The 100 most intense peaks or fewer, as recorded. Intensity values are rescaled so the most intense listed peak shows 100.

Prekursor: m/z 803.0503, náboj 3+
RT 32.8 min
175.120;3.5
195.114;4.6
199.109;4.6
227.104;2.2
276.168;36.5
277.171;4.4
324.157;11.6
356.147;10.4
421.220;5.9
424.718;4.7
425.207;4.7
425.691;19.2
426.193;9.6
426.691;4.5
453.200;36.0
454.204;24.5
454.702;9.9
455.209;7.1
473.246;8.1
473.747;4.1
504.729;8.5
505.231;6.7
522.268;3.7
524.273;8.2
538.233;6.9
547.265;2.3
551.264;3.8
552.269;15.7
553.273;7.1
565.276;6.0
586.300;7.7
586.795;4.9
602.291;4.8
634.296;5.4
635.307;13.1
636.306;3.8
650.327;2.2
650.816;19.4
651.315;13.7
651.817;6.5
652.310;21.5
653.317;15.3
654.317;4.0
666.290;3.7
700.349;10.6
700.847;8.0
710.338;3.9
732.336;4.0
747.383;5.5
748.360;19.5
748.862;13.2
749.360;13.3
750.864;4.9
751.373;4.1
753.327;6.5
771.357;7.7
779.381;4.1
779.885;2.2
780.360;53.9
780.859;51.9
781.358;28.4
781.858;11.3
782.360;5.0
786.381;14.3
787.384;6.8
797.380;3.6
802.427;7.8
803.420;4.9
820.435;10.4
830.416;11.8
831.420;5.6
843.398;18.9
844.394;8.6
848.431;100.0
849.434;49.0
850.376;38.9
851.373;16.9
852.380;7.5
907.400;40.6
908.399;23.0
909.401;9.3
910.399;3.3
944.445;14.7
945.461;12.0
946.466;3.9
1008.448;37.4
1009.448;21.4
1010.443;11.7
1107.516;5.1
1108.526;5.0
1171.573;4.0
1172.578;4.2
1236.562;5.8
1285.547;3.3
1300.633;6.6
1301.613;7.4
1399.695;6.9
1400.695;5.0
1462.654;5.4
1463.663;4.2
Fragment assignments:
  175.120 y1 +R
  276.168 y2 +T
  538.233 y4 +M(ox)D
  666.290 y5 +Q
  753.327 y6 +S
  850.376 y7 +P
  425.691 y7(2+)
  907.400 y8 +G
  1008.448 y9 +T
  504.729 y9(2+)
  1107.516 y10 +V
  1236.562 y11 +E
  1462.654 y13 +PE
  780.360 y14(2+) +P
  199.109 b2 +TP
  565.276 b5 +TQH
  652.310 b6 +S
  848.431 b8 +PV
  424.718 b8(2+)
  473.246 b9(2+) +P
  1171.573 b11 +PE
  586.300 b11(2+)
  1300.633 b12 +E
  650.816 b12(2+)
  1399.695 b13 +V
  700.349 b13(2+)
  750.864 b14(2+) +T
  779.381 b15(2+) +G
  602.291 y5-64
  786.381 y7-64
  843.398 y8-64
  944.445 y9-64
  1301.613 y12-64
  748.360 y14-64(2+)
  771.357 y14-18(2+)
  547.265 b5-18
  634.296 b6-18
  732.336 b7-17
  830.416 b8-18
  820.435 a8
  797.380 p-17(3+)
  195.114 int(PP)
  227.104 int(PE)
  324.157 int(PPE)
  356.147 int(PEE)
  421.220 int(HSPV)
  453.200 int(PPEE)
  454.204 int(TQHS)
  551.264 int(PTQHS)
  552.269 int(PPEEV)
  653.317 int(PPEEVT)
  277.171 y2 iso1
  426.193 y7(2+) iso1
  426.691 y7(2+) iso2
  455.209 int(TQHS) iso1
  473.747 b9(2+) iso1
  505.231 y9(2+) iso1
  553.273 int(PPEEV) iso1
  651.315 b12(2+) iso1
  651.817 b12(2+) iso2
  654.317 int(PPEEVT) iso1
  700.847 b13(2+) iso1
  748.862 y14-64(2+) iso1
  749.360 y14-64(2+) iso2
  779.885 b15(2+) iso1
  780.859 y14(2+) iso1
  781.358 y14(2+) iso2
  781.858 y14(2+) iso3
  787.384 y7-64 iso1
  831.420 b8-18 iso1
  844.394 y8-64 iso1
  849.434 b8 iso1
  851.373 y7 iso1
  852.380 y7 iso2
  908.399 y8 iso1
  909.401 y8 iso2
  910.399 y8 iso3
  1009.448 y9 iso1
  1010.443 y9 iso2
  1108.526 y10 iso1
  1172.578 b11 iso1
  1400.695 b13 iso1
  1463.663 y13 iso1
Candidate: TPTQHSPVPPEEVTGPSQM(ox)DTR
Chance of being right: 0.99
Elemental formula: C100H159N29O38S | Calculated monoisotopic mass: 2406.1122 Da | Precursor error: +7.0 ppm | Cleavages seen: 15 of 21 | From protein: Transcription factor ETV7 (ETV7, Q9Y603) | Protein's organism: Homo sapiens | Order not shown by the fragments: T1-P2, T3-H5, P7-V8, P10-E11, M19-D20

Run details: Origin (species): Homo sapiens. Digestion of the proteins employed trypsin. Fragmentation mode: HCD.